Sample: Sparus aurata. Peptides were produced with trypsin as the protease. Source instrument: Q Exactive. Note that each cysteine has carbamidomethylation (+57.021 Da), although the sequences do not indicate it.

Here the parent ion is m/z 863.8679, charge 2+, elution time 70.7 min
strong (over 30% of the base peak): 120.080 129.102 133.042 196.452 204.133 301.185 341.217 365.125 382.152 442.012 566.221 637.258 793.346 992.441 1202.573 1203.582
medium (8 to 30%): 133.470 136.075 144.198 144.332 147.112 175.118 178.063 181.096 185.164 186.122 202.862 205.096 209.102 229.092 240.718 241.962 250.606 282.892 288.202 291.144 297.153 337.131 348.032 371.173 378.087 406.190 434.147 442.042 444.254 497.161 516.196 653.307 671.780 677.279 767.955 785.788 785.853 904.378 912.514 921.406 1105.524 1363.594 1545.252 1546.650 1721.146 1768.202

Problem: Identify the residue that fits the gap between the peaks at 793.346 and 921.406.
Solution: Gap 128.060: glutamine (Q), residue mass 128.059.

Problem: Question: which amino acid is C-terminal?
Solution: The residue is lysine (K).

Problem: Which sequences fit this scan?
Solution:
1. FGCCPLAQGVACSDGK, probability 99%

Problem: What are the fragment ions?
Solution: 120.080 [imm(F)], 129.102 [y1-H2O+], 133.042 [imm(C(cam))], 147.112 [y1+], 186.122 [y2-H2O+], 204.133 [y2+], 205.096 [b2+], 337.131 [a3+], 365.125 [b3+], 371.173 [int CPL], 378.087 [int GCC], 406.190 [y4+], 566.221 [y5+], 637.258 [y6+], 793.346 [y8+], 904.378 [y9-NH3+], 921.406 [y9+], 992.441 [y10+], 1105.524 [y11+], 1202.573 [y12+], 1203.582 [y12+ M+1]

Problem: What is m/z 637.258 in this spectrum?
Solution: The signal at m/z 637.258 corresponds to y6+, namely the last 6 residues (ACSDGK), charge 1+.

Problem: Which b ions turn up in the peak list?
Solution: b2 and b3.

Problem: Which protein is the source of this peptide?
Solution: Granulin a (grna, A0A671X2L9), residues 38 to 53.

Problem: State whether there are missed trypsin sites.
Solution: Count: 0.